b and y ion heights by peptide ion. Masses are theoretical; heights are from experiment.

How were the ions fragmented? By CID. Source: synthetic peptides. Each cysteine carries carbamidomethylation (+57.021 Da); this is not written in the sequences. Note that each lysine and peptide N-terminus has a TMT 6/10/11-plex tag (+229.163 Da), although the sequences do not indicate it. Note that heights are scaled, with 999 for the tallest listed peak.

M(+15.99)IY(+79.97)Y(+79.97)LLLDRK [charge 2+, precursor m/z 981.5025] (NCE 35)
376.276 739 y1
377.206 180 b1
490.290 260 b2
493.832 60 y6++
532.377 999 y2
615.346 40 y7++
647.404 380 y3
733.319 30 b3
736.861 150 y8++
760.488 390 y4
793.403 130 y9++
873.572 320 y5
986.656 60 y6
1089.433 190 b5
1202.517 330 b6
1229.686 40 y7
1315.601 290 b7
1430.628 789 b8
1472.715 140 y8
1585.799 130 y9
1586.729 160 b9

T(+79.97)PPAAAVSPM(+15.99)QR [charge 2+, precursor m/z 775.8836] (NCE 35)
303.178 20 y2
411.184 450 b1
547.266 20 y4
570.795 60 y11++
634.298 40 y5
733.366 10 y6
747.364 10 b5
804.403 10 y7
875.440 10 y8
917.469 30 b7
1043.530 10 y10
1140.583 999 y11

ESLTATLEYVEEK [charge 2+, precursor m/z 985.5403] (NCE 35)
359.213 200 b1
376.276 519 y1
446.245 410 b2
505.318 539 y2
513.271 50 y6++
559.329 420 b3
569.813 20 y7++
634.361 659 y3
655.856 20 y9++
660.377 649 b4
706.380 20 y10++
731.414 639 b5
733.429 589 y4
806.438 40 y12++
832.461 569 b6
896.493 999 y5
945.545 410 b7
1025.535 699 y6
1074.588 729 b8
1138.619 490 y7
1237.651 539 b9
1239.667 789 y8
1310.704 509 y9
1336.720 450 b10
1411.752 579 y10
1465.762 400 b11
1524.836 100 y11
1594.805 430 b12
1611.868 380 y12

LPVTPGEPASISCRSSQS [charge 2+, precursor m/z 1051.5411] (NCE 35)
343.254 290 b1
440.307 50 b2
506.230 10 y9++
539.375 160 b3
564.274 20 y5
590.275 40 y11++
640.423 320 b4
683.307 20 y13++
724.304 90 y6
731.833 270 y14++
737.476 20 b5
782.357 100 y15++
794.497 30 b6
811.336 170 y7
831.891 70 y16++
847.958 100 b14++
880.418 240 y17++
891.474 50 b15++
923.540 490 b7
924.420 190 y8
934.991 130 b16++
999.020 799 b17++
1011.452 170 y9
1020.593 410 b8
1082.490 30 y10
1091.630 70 b9
1178.662 60 b10
1179.542 819 y11
1291.746 120 b11
1308.585 40 y12
1365.606 80 y13
1462.659 939 y14
1538.809 20 b13
1563.707 140 y15
1662.775 20 y16
1759.828 999 y17